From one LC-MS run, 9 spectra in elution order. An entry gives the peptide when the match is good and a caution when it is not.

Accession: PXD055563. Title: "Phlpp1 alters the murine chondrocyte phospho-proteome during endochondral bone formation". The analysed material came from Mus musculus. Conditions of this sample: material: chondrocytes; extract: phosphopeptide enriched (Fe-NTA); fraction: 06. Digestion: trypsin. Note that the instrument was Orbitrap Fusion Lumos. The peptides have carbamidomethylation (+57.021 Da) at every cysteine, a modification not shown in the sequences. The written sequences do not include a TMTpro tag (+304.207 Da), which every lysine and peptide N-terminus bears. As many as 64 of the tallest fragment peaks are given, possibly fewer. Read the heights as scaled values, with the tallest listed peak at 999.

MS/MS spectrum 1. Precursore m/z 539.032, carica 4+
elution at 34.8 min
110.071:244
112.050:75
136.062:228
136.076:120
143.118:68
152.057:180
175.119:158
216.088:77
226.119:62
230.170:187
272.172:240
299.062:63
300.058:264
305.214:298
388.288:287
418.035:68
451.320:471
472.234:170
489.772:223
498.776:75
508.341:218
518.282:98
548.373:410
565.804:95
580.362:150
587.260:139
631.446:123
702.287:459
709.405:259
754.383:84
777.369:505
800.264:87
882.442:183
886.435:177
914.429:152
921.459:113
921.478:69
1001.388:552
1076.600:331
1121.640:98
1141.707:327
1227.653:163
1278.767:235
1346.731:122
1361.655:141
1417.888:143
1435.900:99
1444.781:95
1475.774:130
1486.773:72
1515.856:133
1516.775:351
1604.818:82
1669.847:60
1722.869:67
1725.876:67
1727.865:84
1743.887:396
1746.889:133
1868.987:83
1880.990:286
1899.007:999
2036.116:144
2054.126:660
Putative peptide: S(ph)GSGSDHKEEK (about even); or SGSGS(ph)DHKEEK (less likely); or SGS(ph)GSDHKEEK (less likely)
From protein: Inositol hexakisphosphate kinase 1 (Ip6k1, Q6PD10)
Peak identities (best match): 451.320 y1; 580.362 y2; 709.405 y3; 1141.707 y4; 1278.767 y5; 777.369 b6-H3PO4; 914.429 b7-H3PO4; 1346.731 b8-H3PO4; 1475.774 b9-H3PO4; 1604.818 b10-H3PO4; 110.071 immonium H; 305.214 cleaved tag

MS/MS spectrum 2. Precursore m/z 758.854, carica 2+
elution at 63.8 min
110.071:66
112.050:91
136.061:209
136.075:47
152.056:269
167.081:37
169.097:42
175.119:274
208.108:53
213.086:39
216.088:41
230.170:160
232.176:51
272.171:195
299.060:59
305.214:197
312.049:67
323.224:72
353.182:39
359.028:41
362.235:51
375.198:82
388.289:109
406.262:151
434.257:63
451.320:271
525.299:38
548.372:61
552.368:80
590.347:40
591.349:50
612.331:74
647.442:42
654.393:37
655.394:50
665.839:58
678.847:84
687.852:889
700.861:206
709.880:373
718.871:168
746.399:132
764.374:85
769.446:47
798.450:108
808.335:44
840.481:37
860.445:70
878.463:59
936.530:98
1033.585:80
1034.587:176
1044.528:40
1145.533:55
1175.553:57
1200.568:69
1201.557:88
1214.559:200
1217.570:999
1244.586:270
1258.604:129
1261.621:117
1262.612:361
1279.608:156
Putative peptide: GYSFTTT(ph)AER (about even); or GYSFTT(ph)TAER (less likely)
Peak identities (best match): 175.119 y1; 375.198 y3; 362.235 b1; 525.299 b2; 612.331 b3; 860.445 b5; 1044.528 b7-H3PO4; 136.075 immonium Y; 305.214 cleaved tag

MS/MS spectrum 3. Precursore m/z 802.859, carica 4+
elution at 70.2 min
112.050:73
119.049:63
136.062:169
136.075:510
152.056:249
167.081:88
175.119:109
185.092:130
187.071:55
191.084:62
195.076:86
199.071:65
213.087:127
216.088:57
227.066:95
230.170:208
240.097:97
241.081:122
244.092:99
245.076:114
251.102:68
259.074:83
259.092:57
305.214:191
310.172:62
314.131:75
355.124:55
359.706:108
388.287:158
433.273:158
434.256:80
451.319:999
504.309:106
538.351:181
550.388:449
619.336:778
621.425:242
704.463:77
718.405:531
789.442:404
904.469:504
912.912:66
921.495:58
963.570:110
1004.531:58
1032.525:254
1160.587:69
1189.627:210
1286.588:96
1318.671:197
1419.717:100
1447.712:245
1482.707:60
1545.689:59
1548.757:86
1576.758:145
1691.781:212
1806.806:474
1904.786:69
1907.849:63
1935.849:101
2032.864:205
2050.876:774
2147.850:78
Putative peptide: NRPGYVS(ph)EEEEDDEDYEM(ox)AVK (almost certain)
PTMs: phosphorylation on S7 and oxidation on M18; Molecular formula: C120[13C]14H205N28[15N]4O54PS; From protein: E3 SUMO-protein ligase RanBP2 (Ranbp2, Q9ERU9)
Peak identities: 451.319 y1; 550.388 y2; 621.425 y3; 2050.876 y14; 1545.689 b10; 1904.786 b13; 704.463 y4-CH4SO; 2032.864 y14-H2O; 1189.627 b8-H3PO4; 1318.671 b9-H3PO4; 1447.712 b10-H3PO4; 1576.758 b11-H3PO4; 1691.781 b12-H3PO4; 1806.806 b13-H3PO4; 1935.849 b14-H3PO4; 227.066 int(ED-H2O); 241.081 int(EE-H2O); 245.076 int(ED); 259.092 int(EE); 136.075 immonium Y; 305.214 cleaved tag

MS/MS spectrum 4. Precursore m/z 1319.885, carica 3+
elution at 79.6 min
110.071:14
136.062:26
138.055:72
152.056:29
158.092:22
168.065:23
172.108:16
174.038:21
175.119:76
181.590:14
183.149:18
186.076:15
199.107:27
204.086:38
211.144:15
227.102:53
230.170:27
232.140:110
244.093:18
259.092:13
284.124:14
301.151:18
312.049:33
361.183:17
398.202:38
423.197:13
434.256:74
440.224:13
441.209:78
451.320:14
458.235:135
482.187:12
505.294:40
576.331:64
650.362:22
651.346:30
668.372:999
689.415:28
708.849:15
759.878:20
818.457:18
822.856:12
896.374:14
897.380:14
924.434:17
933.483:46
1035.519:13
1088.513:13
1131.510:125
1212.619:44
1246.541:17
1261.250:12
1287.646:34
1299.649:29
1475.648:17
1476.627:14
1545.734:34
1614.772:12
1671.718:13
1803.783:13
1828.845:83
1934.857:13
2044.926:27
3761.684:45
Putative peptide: EAALEDRES(ph)EEVSDS(ph)ELEQTDSCTDPLPEGR (about even); or EAALEDRES(ph)EEVS(ph)DSELEQTDSCTDPLPEGR (about even); or EAALEDRES(ph)EEVSDSELEQT(ph)DSCTDPLPEGR (less likely)
From protein: Poly(A)-specific ribonuclease PARN (Parn, Q8VDG3)
Peak identities (best match): 175.119 y1; 232.140 y2; 361.183 y3; 458.235 y4; 668.372 y6; 1131.510 y10; 1246.541 y11; 1475.648 y13; 434.256 b1; 505.294 b2; 576.331 b3; 689.415 b4; 818.457 b5; 933.483 b6; 158.092 y1-NH3; 440.224 y4-H2O; 441.209 y4-NH3; 650.362 y6-H2O; 651.346 y6-NH3; 1287.646 b9-H3PO4; 708.849 b10-H3PO4^2; 1545.734 b11-H3PO4; 183.149 int(PL-CO); 199.107 int(PE-CO); 211.144 int(PL); 227.102 int(PE); 259.092 int(EE); 284.124 int(PEG)

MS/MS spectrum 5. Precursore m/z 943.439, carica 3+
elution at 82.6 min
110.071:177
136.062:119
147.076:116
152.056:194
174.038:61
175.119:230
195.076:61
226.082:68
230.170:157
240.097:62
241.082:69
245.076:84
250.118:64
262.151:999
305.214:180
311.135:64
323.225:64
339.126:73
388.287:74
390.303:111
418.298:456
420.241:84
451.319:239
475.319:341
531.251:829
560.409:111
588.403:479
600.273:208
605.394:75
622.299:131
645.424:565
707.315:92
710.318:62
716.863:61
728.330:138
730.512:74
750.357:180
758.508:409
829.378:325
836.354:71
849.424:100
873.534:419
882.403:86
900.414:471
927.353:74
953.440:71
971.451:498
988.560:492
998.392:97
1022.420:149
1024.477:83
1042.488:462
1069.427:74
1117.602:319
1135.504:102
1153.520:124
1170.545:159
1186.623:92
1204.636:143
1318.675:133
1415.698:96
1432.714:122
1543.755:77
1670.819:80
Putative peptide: LGLGLDDESNNQQAAATQS(ph)PGDSR (almost certain)
PTMs: phosphorylation on S19; Molecular formula: C105[13C]7H184N33[15N]2O48P; From protein: Histone acetyltransferase p300 (Ep300, B2RWS6)
Peak identities: 175.119 y1; 262.151 y2; 531.251 y5; 927.353 y8; 998.392 y9; 1069.427 y10; 418.298 b1; 475.319 b2; 588.403 b3; 645.424 b4; 758.508 b5; 873.534 b6; 988.560 b7; 1117.602 b8; 1204.636 b9; 1318.675 b10; 1432.714 b11; 600.273 y6-H3PO4; 728.330 y7-H3PO4; 829.378 y8-H3PO4; 900.414 y9-H3PO4; 971.451 y10-H3PO4; 1042.488 y11-H3PO4; 1170.545 y12-H3PO4; 1186.623 b9-H2O; 1415.698 b11-NH3; 1543.755 b12-NH3; 1670.819 b13-H2O; 390.303 a1; 560.409 a3; 730.512 a5; 245.076 int(DE); 305.214 cleaved tag

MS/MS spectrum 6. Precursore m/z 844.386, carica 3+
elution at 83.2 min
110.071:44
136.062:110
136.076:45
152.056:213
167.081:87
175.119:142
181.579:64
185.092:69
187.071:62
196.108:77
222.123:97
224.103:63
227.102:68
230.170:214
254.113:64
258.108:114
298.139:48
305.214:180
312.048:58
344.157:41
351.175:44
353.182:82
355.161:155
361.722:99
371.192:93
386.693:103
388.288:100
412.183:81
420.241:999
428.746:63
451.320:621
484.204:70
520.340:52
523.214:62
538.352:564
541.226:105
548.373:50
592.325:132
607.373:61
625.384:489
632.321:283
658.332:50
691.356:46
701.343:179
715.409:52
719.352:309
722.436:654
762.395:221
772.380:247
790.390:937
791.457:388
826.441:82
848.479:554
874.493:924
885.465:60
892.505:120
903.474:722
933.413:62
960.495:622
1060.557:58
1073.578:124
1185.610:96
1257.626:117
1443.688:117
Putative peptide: DPDSALGIS(ph)DGETS(ph)PSSK (almost certain)
PTMs: phosphorylation on S9 and phosphorylation on S14; Molecular formula: C87[13C]14H167N21[15N]4O45P2; From protein: Cordon-bleu protein-like 1 (Cobll1, Q3UMF0)
Peak identities: 451.320 y1; 538.352 y2; 625.384 y3; 722.436 y4; 361.722 y4^2; 420.241 b1; 632.321 b3; 719.352 b4; 790.390 b5; 903.474 b6; 960.495 b7; 1073.578 b8; 520.340 y2-H2O; 607.373 y3-H2O; 791.457 y5-H3PO4; 892.505 y6-H3PO4; 701.343 b4-H2O; 772.380 b5-H2O; 885.465 b6-H2O; 1257.626 b10-H3PO4; 1443.688 b12-H3PO4; 691.356 a4; 762.395 a5; 167.081 int(PS-H2O); 185.092 int(PS); 187.071 int(GE); 305.214 cleaved tag

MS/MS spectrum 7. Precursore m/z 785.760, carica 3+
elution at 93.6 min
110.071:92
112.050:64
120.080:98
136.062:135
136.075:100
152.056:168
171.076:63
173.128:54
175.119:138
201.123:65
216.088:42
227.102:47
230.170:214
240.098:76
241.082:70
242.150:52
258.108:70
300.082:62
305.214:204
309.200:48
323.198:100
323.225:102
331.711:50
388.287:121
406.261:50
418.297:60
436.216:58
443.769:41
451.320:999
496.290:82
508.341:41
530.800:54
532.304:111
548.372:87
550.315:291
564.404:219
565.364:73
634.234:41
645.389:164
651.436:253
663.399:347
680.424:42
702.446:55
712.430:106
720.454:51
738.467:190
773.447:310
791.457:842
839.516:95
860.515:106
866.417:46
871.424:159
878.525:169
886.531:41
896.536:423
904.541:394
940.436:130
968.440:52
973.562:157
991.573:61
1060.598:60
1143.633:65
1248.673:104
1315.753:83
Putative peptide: TGSLQLSS(ph)TSIGTSSLK (more likely than not); or TGSLQLSSTS(ph)IGTSSLK (less likely); or TGSLQLSST(ph)SIGTSSLK (less likely)
From protein: Cordon-bleu protein-like 1 (Cobll1, Q3UMF0)
Peak identities (best match): 451.320 y1; 564.404 y2; 651.436 y3; 738.467 y4; 839.516 y5; 896.536 y6; 406.261 b1; 550.315 b3; 663.399 b4; 791.457 b5; 904.541 b6; 991.573 b7; 720.454 y4-H2O; 878.525 y6-H2O; 532.304 b3-H2O; 645.389 b4-H2O; 773.447 b5-H2O; 886.531 b6-H2O; 973.562 b7-H2O; 1060.598 b8-H3PO4; 1248.673 b10-H3PO4; 173.128 int(SL-CO); 201.123 int(SL); 242.150 int(LQ); 305.214 cleaved tag

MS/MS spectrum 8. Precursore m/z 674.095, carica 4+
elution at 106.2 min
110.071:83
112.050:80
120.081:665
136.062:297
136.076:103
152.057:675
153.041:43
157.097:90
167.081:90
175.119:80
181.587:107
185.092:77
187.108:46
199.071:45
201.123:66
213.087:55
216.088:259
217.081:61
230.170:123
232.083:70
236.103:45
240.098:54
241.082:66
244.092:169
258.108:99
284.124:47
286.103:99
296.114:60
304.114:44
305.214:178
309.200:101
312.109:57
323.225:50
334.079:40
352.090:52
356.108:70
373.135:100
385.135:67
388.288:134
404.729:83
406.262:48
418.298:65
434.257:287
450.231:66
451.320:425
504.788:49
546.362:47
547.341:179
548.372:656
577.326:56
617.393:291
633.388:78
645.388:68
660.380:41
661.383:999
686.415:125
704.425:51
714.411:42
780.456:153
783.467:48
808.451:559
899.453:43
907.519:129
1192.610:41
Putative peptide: ELNFVTDSVDQELPSS(ph)PK (almost certain)
PTMs: phosphorylation on S16; Molecular formula: C103[13C]14H188N23[15N]4O42P; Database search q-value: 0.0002; From protein: Centrosomal protein of 76 kDa (Cep76, Q0VEJ0)
Peak identities: 451.320 y1; 548.372 y2; 899.453 y5; 450.231 y5^2; 434.257 b1; 547.341 b2; 661.383 b3; 808.451 b4; 907.519 b5; 617.393 y3-H3PO4; 309.200 y3-H3PO4^2; 704.425 y4-H3PO4; 1192.610 b8-H2O; 406.262 a1; 633.388 a3; 780.456 a4; 157.097 int(PS-CO); 167.081 int(PS-H2O); 185.092 int(PS); 187.108 int(SV); 199.071 int(TD-H2O); 201.123 int(VT); 217.081 int(TD); 240.098 int(QE-H2O); 244.092 int(DQ); 258.108 int(QE); 286.103 int(TDS-H2O); 304.114 int(TDS); 334.079 int(PSS(ph)-H2O); 352.090 int(PSS(ph)); 373.135 int(DQE); 120.081 immonium F; 305.214 cleaved tag

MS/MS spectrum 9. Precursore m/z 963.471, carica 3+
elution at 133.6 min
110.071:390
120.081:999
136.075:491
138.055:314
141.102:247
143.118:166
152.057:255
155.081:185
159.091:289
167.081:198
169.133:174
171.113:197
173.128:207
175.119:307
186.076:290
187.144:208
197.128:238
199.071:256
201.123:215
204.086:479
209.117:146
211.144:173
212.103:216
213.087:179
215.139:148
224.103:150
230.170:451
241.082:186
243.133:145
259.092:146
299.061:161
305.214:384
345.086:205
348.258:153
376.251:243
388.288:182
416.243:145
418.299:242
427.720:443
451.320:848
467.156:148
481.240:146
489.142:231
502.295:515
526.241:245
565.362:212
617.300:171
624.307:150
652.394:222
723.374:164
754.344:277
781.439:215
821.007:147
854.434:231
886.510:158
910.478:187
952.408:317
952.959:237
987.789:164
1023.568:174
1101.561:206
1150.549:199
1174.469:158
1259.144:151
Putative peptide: AGS(ph)PGS(ph)EVVTLQQFLEESNK (almost certain)
PTMs: phosphorylation on S3 and phosphorylation on S6; Molecular formula: C107[13C]14H198N26[15N]4O46P2; From protein: Girdin (Ccdc88a, Q5SNZ0)
Peak identities: 451.320 y1; 565.362 y2; 652.394 y3; 781.439 y4; 910.478 y5; 1023.568 y6; 376.251 b1; 754.344 b5; 502.295 b3-H3PO4; 952.408 b7-H3PO4; 1150.549 b9-H3PO4; 348.258 a1; 120.081 immonium F; 305.214 cleaved tag